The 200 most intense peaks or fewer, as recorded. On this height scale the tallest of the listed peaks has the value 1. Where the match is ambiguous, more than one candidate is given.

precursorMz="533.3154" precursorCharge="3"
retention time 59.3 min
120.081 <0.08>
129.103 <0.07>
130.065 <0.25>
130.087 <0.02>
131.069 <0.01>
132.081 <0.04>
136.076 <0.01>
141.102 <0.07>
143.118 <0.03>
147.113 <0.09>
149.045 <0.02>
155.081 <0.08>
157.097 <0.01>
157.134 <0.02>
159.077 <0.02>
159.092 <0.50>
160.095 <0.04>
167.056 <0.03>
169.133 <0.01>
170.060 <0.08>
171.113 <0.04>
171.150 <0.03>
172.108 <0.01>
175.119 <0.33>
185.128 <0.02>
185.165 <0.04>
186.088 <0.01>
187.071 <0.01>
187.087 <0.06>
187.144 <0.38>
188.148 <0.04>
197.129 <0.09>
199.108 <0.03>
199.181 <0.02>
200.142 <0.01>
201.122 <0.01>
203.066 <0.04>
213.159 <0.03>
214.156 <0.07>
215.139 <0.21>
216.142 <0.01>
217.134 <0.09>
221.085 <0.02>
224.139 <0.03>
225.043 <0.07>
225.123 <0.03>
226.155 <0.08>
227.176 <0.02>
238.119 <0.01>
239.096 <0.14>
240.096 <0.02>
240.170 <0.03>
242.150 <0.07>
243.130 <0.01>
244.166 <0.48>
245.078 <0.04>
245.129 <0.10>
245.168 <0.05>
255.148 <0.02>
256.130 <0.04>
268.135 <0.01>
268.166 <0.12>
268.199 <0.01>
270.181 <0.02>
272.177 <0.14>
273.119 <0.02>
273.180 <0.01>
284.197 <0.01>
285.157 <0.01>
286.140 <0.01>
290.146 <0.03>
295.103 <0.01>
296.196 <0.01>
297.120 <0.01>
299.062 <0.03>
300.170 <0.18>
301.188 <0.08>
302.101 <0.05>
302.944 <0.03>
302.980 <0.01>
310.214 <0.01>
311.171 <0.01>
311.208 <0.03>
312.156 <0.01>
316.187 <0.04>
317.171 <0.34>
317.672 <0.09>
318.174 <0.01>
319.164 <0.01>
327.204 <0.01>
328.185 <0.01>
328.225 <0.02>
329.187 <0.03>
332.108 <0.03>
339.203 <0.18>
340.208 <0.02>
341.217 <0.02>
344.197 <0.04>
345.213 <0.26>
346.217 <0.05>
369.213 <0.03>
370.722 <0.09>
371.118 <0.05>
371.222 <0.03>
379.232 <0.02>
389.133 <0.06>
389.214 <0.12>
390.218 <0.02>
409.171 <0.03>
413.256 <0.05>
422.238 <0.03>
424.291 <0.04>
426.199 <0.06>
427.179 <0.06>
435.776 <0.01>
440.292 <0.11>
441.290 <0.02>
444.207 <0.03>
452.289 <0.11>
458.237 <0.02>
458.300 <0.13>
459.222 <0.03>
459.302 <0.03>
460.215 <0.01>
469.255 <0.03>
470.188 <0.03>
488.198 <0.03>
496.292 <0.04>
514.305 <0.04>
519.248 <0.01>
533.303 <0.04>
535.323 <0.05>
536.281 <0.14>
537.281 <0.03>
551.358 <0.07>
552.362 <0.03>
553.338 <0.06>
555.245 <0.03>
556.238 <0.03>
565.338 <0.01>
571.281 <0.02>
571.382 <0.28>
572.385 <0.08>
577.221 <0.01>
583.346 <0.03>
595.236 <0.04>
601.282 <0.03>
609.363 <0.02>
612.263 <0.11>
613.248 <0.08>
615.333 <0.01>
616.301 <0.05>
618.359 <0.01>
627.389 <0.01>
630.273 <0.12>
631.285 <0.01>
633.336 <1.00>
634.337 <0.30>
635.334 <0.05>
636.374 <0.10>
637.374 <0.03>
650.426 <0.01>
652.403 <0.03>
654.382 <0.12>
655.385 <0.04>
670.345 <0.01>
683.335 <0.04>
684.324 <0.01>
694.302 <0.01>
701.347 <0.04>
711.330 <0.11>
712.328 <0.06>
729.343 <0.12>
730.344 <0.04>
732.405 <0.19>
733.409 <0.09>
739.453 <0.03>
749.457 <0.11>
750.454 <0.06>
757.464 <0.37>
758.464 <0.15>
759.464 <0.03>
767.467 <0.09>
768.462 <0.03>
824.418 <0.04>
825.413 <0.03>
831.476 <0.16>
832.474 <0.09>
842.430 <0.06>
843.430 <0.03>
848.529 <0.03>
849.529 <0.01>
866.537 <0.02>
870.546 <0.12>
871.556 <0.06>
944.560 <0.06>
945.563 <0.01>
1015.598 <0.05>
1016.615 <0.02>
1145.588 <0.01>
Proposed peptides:
1. TLTPGLAIVVPFVDR (99%)
Molecular formula: C75H124N18O20 | Explained intensity: 40% | Bond coverage: 11 of 14 | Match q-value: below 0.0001 | Protein match: Band 7 domain-containing protein (FRAAL2120, Q0RNW7) | Location: 42-56 | Neutral mass: 1596.924 Da
Interpreted peaks:
- immonium F, 120.081
- y1, 175.119
- a2, 187.144
- a2 isotope, 188.148
- b2-H2O, 197.129
- b2, 215.139
- b2 isotope, 216.142
- int TPG-H2O, 238.119
- int TPG, 256.130
- int PGL, 268.166
- y2-NH3, 273.119
- int AIV, 284.197
- y2, 290.146
- int VVP, 296.196
- b3, 316.187
- y5^2+, 317.171
- y5^2+ isotope, 317.672
- y5^2+ 2nd isotope, 318.174
- int PGLA, 339.203
- int PGLA isotope, 340.208
- int VPF, 344.197
- int LTPG, 369.213
- y3, 389.214
- y3 isotope, 390.218
- int PGLAI, 452.289
- int PFVD, 459.222
- y4, 536.281
- y4 isotope, 537.281
- int PGLAIV, 551.358
- int PGLAIV isotope, 552.362
- b6-H2O, 565.338
- b6, 583.346
- y5-H2O, 615.333
- y5-NH3, 616.301
- y5, 633.336
- y5 isotope, 634.337
- b7-H2O, 636.374
- b7-H2O isotope, 637.374
- b7, 654.382
- b7 isotope, 655.385
- y6, 732.405
- y6 isotope, 733.409
- b8-H2O, 749.457
- b8-H2O isotope, 750.454
- b8, 767.467
- y7, 831.476
- y7 isotope, 832.474
- b9-H2O, 848.529
- b9-H2O isotope, 849.529
- b9, 866.537
- y8, 944.560
- y8 isotope, 945.563
- y9, 1015.598
Likely also present: QLSDEGVIWLLTPK [z=3] - y1 147.113, b2 242.150, y2 244.166, y3 345.213, b4 444.207, y4 458.300, y5 571.382, b6 630.273, b7 729.343, y6 757.464, b8 842.430, y7 870.546

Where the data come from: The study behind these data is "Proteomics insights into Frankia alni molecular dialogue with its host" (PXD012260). Source organism: Frankia alni ACN14a. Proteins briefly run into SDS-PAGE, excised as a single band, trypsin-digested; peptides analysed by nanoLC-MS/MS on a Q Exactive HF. The proteins were cleaved with trypsin.